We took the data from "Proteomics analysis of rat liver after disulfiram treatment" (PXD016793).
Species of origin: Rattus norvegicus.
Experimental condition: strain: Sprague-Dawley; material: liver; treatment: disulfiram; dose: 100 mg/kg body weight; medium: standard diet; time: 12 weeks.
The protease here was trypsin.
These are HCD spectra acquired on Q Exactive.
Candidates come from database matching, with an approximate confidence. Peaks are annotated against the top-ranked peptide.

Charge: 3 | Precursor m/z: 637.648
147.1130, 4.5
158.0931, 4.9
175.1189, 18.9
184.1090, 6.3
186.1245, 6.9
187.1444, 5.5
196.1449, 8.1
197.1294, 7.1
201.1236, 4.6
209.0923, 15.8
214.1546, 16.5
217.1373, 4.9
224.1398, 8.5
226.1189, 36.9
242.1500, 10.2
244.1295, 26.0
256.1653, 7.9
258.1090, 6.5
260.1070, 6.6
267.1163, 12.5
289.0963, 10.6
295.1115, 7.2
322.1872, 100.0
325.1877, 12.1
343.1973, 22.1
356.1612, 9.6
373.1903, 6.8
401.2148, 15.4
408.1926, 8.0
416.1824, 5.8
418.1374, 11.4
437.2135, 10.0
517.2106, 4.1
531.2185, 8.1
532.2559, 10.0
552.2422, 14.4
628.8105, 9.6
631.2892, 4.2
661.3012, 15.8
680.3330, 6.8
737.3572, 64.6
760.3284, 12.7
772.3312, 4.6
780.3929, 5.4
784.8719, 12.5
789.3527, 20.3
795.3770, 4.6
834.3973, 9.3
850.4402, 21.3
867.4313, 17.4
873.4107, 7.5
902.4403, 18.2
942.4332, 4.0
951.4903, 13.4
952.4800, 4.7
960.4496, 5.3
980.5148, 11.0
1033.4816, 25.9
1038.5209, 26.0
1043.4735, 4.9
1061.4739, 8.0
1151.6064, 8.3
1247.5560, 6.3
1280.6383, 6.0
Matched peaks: 322.1872 y2; 737.3572 y6; 226.1189 b2-H2O; 244.1295 b2; 1038.5209 y9; 343.1973 b3; 850.4402 y7; 175.1189 y1; 552.2422 y4; 951.4903 y8; 760.3284 b6; 784.8719 y13^2; 325.1877 b3-H2O; 418.1374 C[Carbamidomethyl]QE internal; 289.0963 C[Carbamidomethyl]Q internal; 437.2135 y3; 1151.6064 y10; 873.4107 b7; 186.1245 GK internal; 680.3330 y5; 260.1070 VC[Carbamidomethyl] internal; 258.1090 QE internal; 1280.6383 y11; 960.4496 b8; 1043.4735 b9-H2O; 158.0931 y1-NH3; 795.3770 b14^2; 201.1236 LS internal; 631.2892 b5; 517.2106 VC[Carbamidomethyl]QE internal; 942.4332 b8-H2O
Sequence: DKVC[Carbamidomethyl]QELSTLGKDDFR
Confidence: confident
Mods: carbamidomethylation on C4
Elemental formula: C80H131N23O29S
Share of listed intensity explained: 60%
Backbone bonds with an ion: 13 of 15
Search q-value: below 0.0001
Protein: Vitamin D-binding protein (Gc, P04276)
Position in protein: 26-41
Residues whose order the peaks leave open: D1-K2, C4-Q5